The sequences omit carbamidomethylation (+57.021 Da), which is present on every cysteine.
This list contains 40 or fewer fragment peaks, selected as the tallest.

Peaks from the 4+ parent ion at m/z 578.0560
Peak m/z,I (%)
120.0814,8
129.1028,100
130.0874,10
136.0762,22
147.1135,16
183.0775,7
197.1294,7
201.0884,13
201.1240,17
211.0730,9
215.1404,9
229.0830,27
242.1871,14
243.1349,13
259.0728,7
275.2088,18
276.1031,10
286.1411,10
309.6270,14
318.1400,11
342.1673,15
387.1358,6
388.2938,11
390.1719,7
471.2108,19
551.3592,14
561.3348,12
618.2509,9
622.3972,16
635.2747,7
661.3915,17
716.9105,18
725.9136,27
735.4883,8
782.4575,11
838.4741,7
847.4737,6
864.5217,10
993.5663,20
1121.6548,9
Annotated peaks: 147.1135 = y1 +K, 275.2088 = y2 +K, 388.2938 = y3 +L, 551.3592 = y4 +Y, 622.3972 = y5 +A, 864.5217 = y7 +EL, 993.5663 = y8 +E, 1121.6548 = y9 +K, 561.3348 = y9²⁺, 661.3915 = y11²⁺ +SL, 725.9136 = y12²⁺ +E, 782.4575 = y13²⁺ +I, 229.0830 = b2 +(ac)-AD, 342.1673 = b3 +L, 471.2108 = b4 +E, 618.2509 = b5 +M(ox), 129.1028 = y1-H2O, 130.0874 = y1-NH3, 716.9105 = y12-H2O²⁺, 211.0730 = b2-H2O, 201.0884 = a2, 201.1240 = internal-SL, 215.1404 = internal-LE-CO, 242.1871 = internal-LK, 243.1349 = internal-LE, 276.1031 = internal-M(ox)Q, 390.1719 = internal-LEM(ox), 136.0762 = Y immonium
Candidates: {"(ac)-ADLEM(ox)QIESLKEELAYLKK": "85%"}
Mods: acetylation on the N-terminus and oxidation on M5
Precursor mass error: +3.3 ppm
Intensity explained: 84%
Backbone bonds with an ion: 15 of 18
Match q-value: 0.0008
From protein: Keratin, type I cytoskeletal 14 (KRT14, P02533)
Protein positions: 233-251
Organism: Homo sapiens
Order taken from the database: A1-D2, S9-L10, E13-L14

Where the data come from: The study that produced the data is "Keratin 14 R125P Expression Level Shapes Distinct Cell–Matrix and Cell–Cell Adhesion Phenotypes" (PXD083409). Organism of origin: Homo sapiens. The protein sample was treated with trypsin for digestion. Mass spectrometer used: Q Exactive HF.